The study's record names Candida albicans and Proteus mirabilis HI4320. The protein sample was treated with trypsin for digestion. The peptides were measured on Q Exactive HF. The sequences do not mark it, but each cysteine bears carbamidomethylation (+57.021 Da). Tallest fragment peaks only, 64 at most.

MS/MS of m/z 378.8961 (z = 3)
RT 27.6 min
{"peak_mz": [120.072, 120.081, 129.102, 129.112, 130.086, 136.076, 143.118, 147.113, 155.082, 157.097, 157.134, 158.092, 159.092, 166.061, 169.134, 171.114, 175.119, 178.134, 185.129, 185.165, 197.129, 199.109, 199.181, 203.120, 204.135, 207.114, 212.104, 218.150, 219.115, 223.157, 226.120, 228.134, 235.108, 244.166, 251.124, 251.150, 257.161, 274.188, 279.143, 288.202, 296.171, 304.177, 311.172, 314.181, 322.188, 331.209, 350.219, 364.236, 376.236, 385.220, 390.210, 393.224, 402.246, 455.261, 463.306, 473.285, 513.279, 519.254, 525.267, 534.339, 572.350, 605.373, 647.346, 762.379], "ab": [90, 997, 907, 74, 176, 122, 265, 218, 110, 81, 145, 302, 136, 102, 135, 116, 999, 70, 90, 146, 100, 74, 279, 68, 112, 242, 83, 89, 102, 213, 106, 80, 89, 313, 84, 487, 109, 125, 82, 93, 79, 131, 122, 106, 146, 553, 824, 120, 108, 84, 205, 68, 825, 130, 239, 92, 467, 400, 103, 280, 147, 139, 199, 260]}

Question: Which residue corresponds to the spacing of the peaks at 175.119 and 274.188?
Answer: They sit 99.069 apart, and that matches valine (V) (residue mass 99.068).

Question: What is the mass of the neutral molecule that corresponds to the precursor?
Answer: Mass (neutral) 1133.666 Da, computed as (m/z − 1.00728) × 3.

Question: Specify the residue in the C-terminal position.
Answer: Arginine (R).

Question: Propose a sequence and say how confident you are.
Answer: VIHLAAQAGVR (prob. 0.99)

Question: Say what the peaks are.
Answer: 175.119 is y1 | 274.188 is y2 | 331.209 is y3 | 402.246 is y4 | 350.219 is b3 | 463.306 is b4 | 534.339 is b5 | 605.373 is b6 | 158.092 is y1-NH3 | 257.161 is y2-NH3 | 314.181 is y3-NH3 | 385.220 is y4-NH3 | 513.279 is y5-NH3 | 185.165 is a2 | 228.134 is AGV internal | 322.188 is HLA internal | 364.236 is IHL internal | 393.224 is HLAA internal | 129.112 is Imm-R
Likely also present: LIFDKETNR/3 at m/z 379.21, with 390.210 is y3 | 519.254 is y4 | 647.346 is y5 | 762.379 is y6